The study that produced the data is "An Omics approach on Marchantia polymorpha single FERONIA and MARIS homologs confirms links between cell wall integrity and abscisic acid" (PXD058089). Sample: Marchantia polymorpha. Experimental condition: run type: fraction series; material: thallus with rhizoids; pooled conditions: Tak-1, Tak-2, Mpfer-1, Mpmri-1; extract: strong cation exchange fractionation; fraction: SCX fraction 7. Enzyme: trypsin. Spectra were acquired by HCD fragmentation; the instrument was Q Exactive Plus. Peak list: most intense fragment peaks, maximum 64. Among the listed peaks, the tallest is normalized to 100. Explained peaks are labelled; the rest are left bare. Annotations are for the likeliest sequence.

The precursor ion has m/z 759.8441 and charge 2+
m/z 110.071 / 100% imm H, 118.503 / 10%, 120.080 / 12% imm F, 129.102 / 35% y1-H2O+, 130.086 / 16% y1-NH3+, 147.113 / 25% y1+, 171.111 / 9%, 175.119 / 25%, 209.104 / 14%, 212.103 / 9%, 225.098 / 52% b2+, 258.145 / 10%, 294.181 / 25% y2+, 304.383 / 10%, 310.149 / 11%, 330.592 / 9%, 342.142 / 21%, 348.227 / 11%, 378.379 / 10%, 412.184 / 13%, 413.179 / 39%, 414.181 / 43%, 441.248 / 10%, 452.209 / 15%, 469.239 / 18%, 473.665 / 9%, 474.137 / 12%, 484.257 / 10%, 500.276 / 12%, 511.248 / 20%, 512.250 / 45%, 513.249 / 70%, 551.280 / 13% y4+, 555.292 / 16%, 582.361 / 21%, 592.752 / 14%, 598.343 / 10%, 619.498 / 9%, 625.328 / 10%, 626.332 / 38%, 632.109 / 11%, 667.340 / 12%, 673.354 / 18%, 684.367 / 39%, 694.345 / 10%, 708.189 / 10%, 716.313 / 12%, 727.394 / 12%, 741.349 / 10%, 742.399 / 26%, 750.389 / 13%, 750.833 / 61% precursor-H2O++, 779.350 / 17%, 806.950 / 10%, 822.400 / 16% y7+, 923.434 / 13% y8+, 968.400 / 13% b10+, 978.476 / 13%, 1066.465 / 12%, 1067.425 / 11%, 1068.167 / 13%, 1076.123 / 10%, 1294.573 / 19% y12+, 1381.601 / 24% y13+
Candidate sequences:
  HSGENATAAEQEFK - 99%
PTMs: none | Molecular formula: C63H95N19O25 | Cleavages seen: 7 of 13 | From protein: J domain-containing protein (AXG93_2931s1550, A0A176VXB1) | Location: 225-238 | Precursor neutral mass: 1517.674 Da | Order not shown by the fragments: G3-A6, A8-E10, Q11-E12